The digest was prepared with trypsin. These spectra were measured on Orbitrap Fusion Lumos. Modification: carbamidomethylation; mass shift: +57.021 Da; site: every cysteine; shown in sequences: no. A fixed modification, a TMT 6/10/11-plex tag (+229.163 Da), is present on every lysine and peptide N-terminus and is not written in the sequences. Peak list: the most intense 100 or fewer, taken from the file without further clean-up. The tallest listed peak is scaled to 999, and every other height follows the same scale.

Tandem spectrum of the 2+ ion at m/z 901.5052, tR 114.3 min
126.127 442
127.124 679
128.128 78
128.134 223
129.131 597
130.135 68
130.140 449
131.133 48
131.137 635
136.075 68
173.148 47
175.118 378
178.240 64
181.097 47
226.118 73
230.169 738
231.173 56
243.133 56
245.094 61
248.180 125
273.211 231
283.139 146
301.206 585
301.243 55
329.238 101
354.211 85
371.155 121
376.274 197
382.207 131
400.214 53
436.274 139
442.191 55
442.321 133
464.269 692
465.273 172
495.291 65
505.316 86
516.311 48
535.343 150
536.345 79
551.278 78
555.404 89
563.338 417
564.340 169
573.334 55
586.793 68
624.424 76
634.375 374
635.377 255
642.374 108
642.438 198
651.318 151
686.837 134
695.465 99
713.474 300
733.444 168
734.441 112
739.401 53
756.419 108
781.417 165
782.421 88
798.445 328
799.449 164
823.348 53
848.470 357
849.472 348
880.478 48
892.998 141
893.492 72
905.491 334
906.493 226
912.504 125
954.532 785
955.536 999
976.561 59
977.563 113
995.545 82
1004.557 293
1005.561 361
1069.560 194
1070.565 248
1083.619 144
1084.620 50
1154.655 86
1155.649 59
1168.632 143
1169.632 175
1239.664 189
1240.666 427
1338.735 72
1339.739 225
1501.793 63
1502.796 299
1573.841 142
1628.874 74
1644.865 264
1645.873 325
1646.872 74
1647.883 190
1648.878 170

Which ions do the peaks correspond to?
m/z 126.127: reporter
m/z 127.124: reporter
m/z 128.128: reporter
m/z 128.134: reporter
m/z 129.131: reporter
m/z 130.135: reporter
m/z 130.140: reporter
m/z 131.133: reporter
m/z 131.137: reporter
m/z 136.075: imm. Y
m/z 175.118: y1
m/z 226.118: internal PQ
m/z 230.169: whole tag
m/z 231.173: whole tag iso1
m/z 243.133: internal LE
m/z 273.211: a1
m/z 283.139: internal PQG
m/z 301.206: b1
m/z 382.207: internal GVPQ
m/z 400.214: y3-NH3
m/z 436.274: a2
m/z 464.269: b2
m/z 465.273: b2 iso1
m/z 495.291: internal PQGVL
m/z 516.311: y4
m/z 535.343: a3
m/z 536.345: a3 iso1
m/z 563.338: b3
m/z 564.340: b3 iso1
m/z 573.334: y5
m/z 634.375: b4
m/z 635.377: b4 iso1
m/z 733.444: b5
m/z 734.441: b5 iso1
m/z 781.417: y7-NH3
m/z 782.421: y7-NH3 iso1
m/z 798.445: y7
m/z 799.449: y7 iso1
m/z 848.470: b6
m/z 849.472: b6 iso1
m/z 880.478: y8-NH3
m/z 905.491: b7
m/z 906.493: b7 iso1
m/z 954.532: y9
m/z 976.561: a8
m/z 1004.557: b8
m/z 1005.561: b8 iso1
m/z 1069.560: y10
m/z 1070.565: y10 iso1
m/z 1168.632: y11
m/z 1169.632: y11 iso1
m/z 1239.664: y12
m/z 1338.735: y13
m/z 1501.793: y14

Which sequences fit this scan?
AYVAVDGVPQGVLER 99%

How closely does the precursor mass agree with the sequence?
Referenced to the computed m/z of 901.5041, the error is +1.2 ppm.